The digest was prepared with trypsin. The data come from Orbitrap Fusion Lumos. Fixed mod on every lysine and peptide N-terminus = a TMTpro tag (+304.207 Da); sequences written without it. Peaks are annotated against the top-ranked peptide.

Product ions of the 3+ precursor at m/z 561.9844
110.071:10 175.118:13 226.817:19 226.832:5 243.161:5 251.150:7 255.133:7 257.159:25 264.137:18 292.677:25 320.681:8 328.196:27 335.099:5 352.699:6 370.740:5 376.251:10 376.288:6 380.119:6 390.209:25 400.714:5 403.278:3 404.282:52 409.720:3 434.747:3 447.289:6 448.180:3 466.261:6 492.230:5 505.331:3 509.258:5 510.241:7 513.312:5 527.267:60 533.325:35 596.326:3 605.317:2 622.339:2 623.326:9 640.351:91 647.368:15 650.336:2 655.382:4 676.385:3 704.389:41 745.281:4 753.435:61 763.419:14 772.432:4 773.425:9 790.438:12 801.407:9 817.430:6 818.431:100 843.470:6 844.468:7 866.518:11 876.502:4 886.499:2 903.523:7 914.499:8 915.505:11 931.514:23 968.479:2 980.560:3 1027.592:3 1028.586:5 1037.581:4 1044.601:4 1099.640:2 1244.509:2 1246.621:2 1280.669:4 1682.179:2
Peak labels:
175.118: y1 +R
390.209: y3 +TN
527.267: y4 +H
264.137: y4++
640.351: y5 +L
320.681: y5++
753.435: y6 +I
866.518: y7 +I
980.560: y8 +N
1037.581: y9 +G
1280.669: y11 +EN
404.282: b1 +V
533.325: b2 +E
647.368: b3 +N
704.389: b4 +G
818.431: b5 +N
931.514: b6 +I
1044.601: b7 +I
509.258: y4-H2O
510.241: y4-NH3
255.133: y4-H2O++
622.339: y5-H2O
623.326: y5-NH3
801.407: b5-NH3
376.288: a1
505.331: a2
790.438: a5
903.523: a6
251.150: internal-LH
110.071: immonium H
Putative peptide: VENGNIILHTNR
Estimated confidence: confident
Competing matches: none found
Formula: C66[13C]7H123N21[15N]2O22 | Theoretical neutral mass: 1682.9389 Da | Matched intensity: 70% | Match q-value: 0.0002 | Precursor neutral mass: 1682.931 Da | Order not fixed by the main ion series: T10-N11
Apparently also in the isolation window: AHAAIAAGQLAVER, 3+, precursor 561.33. Ions: b2 513.312, b4 655.382, y7 772.432, y8 843.470, y9 914.499, y10 1027.592